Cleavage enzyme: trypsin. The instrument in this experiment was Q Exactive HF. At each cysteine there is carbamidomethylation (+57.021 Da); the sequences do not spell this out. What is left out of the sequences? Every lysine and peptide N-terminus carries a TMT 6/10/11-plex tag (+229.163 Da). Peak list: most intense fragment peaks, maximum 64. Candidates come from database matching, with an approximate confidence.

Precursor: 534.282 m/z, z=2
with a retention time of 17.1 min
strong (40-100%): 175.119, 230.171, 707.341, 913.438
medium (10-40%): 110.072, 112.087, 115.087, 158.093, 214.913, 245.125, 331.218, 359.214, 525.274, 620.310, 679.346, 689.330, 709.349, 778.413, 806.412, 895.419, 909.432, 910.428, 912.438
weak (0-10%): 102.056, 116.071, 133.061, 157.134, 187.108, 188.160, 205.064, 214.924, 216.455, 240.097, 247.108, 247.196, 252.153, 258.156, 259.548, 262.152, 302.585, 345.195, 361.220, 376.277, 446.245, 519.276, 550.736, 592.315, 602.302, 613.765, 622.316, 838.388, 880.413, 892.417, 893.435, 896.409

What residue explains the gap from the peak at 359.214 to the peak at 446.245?
Measured gap 87.031 versus residue mass 87.032: a match to serine (S).

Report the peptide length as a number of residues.
The peptide has 8 residues.

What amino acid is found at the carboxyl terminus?
Residue: arginine (R).

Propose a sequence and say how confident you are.
ESSSSVSR
Match probability: 99%

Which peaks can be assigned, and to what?
- y1, 175.119
- y2, 262.152
- y3, 361.220
- y6, 622.316
- y7, 709.349
- b1, 359.214
- b2, 446.245
- b4, 620.310
- b5, 707.341
- b6, 806.412
- b7, 893.435
- y1-NH3, 158.093
- y2-NH3, 245.125
- b4-H2O, 602.302
- b5-H2O, 689.330
- a1, 331.218
- a4, 592.315
- a5, 679.346
- a6, 778.413
- precursor-H2O^2, 525.274
- internal-SV, 187.108
- immonium E, 102.056
- immonium R-NH3, 112.087
- cleaved tag, 230.171

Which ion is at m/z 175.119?
m/z 175.119 is identified as y1, representing the last residue (R), charge 1+.

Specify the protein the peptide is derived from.
Titin (Ttn, A2ASS6), residues 34049 to 34056.

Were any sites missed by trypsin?
The peptide contains none.